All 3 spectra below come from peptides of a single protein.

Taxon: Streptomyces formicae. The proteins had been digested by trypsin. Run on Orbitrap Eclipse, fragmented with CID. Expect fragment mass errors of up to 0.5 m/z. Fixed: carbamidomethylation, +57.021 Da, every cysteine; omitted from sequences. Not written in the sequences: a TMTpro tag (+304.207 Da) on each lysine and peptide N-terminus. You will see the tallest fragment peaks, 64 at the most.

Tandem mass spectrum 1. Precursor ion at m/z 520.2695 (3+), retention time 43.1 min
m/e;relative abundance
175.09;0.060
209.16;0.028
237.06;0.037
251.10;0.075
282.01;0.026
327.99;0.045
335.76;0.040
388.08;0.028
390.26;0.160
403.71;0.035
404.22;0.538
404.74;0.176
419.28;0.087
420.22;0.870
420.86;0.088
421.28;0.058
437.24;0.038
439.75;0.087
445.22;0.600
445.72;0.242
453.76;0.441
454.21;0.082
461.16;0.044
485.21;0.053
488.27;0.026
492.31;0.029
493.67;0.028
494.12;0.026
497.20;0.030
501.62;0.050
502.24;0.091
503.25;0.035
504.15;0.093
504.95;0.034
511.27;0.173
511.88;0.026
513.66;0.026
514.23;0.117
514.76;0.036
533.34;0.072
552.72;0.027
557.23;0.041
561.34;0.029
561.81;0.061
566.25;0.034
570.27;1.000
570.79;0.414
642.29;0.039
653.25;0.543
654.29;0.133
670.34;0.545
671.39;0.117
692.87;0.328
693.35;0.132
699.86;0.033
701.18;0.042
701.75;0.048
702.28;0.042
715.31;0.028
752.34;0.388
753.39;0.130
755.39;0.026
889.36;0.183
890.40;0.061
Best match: DIHHVSEFDR [near certain, 99%]
Peaks accounted for:
570.27,y9++
420.22,b1
445.22,y7++
670.34,b3
653.25,y5
404.22,b4++
453.76,b5++
752.34,y6
692.87,b9++
889.36,y7
654.29,y5 isotope
753.39,y6 isotope
671.39,b3 isotope
533.34,b2
890.40,y7 isotope
175.09,y1
642.29,a3
437.24,y3
566.25,y4
497.20,b6++
513.66,y8++

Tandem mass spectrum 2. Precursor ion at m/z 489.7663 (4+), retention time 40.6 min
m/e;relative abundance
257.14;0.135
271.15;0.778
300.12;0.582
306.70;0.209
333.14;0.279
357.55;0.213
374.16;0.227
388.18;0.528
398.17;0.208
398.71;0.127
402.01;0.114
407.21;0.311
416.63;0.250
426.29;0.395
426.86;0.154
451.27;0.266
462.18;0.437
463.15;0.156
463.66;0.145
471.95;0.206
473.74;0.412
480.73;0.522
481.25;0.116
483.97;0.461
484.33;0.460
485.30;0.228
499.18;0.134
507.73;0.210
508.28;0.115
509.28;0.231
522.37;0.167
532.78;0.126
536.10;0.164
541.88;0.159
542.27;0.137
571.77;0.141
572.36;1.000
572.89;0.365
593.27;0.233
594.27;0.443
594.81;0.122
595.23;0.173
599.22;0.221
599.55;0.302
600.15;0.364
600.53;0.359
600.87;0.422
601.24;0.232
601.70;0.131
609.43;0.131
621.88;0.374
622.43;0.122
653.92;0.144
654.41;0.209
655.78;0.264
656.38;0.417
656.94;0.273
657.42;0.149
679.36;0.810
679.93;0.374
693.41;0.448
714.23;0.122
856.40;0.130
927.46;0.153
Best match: NKYEVDHETGR [near certain, 99%]
Peaks accounted for:
572.36,b4++
679.36,b6++
300.12,y5++
462.18,y4
426.29,b2++
621.88,b5++
407.21,y7++
333.14,y3
599.22,y5
357.55,y6++
471.95,y8++
463.15,y4 isotope
714.23,y6

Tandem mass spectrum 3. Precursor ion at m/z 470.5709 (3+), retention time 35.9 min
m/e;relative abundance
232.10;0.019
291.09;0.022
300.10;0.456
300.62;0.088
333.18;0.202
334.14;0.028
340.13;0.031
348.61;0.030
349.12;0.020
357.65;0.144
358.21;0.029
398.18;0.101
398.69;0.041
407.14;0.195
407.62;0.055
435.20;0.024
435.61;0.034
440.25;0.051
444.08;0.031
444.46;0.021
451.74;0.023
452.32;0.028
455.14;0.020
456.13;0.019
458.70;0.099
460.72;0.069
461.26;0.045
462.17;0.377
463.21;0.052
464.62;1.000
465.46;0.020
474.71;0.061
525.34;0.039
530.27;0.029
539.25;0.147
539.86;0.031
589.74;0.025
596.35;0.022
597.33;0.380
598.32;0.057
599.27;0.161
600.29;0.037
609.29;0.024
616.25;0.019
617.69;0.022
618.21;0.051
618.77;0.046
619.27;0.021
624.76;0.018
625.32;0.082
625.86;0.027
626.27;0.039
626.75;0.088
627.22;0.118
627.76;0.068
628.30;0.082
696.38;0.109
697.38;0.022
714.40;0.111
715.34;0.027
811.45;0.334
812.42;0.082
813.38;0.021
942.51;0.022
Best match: YEVDHETGR [near certain, 99%]
Peaks accounted for:
464.62,precursor-H2O+++
300.10,y5++
597.33,b2
462.17,y4
811.45,b4
333.18,y3
407.14,y7++
599.27,y5
539.25,b6++
357.65,y6++
714.40,y6
696.38,b3
398.18,y7-H2O++
812.42,b4 isotope
474.71,b5++
598.32,b2 isotope
463.21,y4 isotope
440.25,a1
600.29,y5 isotope
715.34,y6 isotope
589.74,b7++
942.51,y8
697.38,b3 isotope
232.10,y2

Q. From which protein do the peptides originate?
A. Inorganic pyrophosphatase (ppa, A0ABY3WD95).

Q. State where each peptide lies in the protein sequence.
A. NKYEVDHETGR (15-25), YEVDHETGR (17-25), DIHHVSEFDR (107-116).

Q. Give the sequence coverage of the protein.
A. Sequence coverage: 21/164 residues, 13%.